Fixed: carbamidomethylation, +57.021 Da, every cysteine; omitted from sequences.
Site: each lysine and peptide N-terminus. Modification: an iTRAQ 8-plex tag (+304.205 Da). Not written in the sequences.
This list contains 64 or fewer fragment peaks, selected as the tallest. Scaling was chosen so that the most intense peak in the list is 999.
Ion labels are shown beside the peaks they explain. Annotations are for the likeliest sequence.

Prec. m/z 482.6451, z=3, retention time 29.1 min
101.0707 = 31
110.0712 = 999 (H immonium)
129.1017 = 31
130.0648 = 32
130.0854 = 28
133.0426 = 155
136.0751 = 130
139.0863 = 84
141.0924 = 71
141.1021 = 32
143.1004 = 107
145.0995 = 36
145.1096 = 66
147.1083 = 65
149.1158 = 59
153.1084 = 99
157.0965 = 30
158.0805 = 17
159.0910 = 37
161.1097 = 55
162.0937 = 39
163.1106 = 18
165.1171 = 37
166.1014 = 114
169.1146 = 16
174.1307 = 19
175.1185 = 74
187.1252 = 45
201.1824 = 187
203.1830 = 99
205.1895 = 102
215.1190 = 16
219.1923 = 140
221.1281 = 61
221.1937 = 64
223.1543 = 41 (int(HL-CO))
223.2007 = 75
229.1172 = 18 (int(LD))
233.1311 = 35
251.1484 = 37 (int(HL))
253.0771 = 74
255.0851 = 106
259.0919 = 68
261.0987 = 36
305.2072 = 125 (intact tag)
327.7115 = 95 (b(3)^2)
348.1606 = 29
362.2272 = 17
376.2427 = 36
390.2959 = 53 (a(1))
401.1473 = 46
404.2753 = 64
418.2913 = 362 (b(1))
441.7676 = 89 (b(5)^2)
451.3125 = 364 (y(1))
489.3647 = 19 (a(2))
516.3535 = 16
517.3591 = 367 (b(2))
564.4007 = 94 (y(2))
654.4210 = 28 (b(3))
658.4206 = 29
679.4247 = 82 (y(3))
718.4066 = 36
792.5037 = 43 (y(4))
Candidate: IVHLDLK (likely, 80%); else LVHLDLK (long shot, 10%); else VLHLDLK (long shot, 5%)
Precursor neutral mass: 1444.913 Da

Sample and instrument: Digestion protease: trypsin. Instrument | Q Exactive.